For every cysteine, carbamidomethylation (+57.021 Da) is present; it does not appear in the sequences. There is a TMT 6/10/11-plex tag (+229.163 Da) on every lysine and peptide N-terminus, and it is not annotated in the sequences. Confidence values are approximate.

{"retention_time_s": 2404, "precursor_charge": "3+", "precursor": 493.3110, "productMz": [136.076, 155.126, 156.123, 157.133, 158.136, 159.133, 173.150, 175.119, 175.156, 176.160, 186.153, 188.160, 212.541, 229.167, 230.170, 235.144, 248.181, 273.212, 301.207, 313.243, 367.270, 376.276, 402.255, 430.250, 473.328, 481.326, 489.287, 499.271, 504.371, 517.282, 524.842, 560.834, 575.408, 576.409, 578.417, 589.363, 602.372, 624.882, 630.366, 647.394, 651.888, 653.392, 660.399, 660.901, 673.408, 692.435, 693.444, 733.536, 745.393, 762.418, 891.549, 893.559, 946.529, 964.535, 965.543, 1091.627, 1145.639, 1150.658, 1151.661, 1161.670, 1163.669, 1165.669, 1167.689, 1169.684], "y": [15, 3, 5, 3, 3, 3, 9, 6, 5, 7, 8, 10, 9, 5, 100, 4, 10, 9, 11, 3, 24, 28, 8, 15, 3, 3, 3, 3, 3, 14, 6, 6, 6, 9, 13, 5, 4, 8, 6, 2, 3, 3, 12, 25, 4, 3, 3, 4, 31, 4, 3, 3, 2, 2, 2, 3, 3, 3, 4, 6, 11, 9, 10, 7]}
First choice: AESIDKK - confident, 99%
Calculated mass: 1476.9120 Da | Mass error: -0.6 ppm | Intensity explained: 49% | Backbone bonds with an ion: 6 of 6 | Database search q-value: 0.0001 | Measured neutral mass: 1476.911 Da | Order not fixed by the main ion series: none
Annotation: 230.170 whole tag, 273.212 a1, 301.207 b1, 367.270 y2²⁺, 376.276 y1, 402.255 a2, 430.250 b2, 481.326 y4²⁺, 489.287 a3, 499.271 b3-H2O, 517.282 b3, 524.842 y5²⁺, 589.363 y6²⁺, 602.372 a4, 630.366 b4, 673.408 int(SIDK), 733.536 y2, 745.393 b5

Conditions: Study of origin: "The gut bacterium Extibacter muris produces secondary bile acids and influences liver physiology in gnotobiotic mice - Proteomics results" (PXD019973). Species sampled: Mus musculus. Experimental condition: material: liver. Proteins were subjected to digestion with trypsin. Instrument | Q Exactive HF.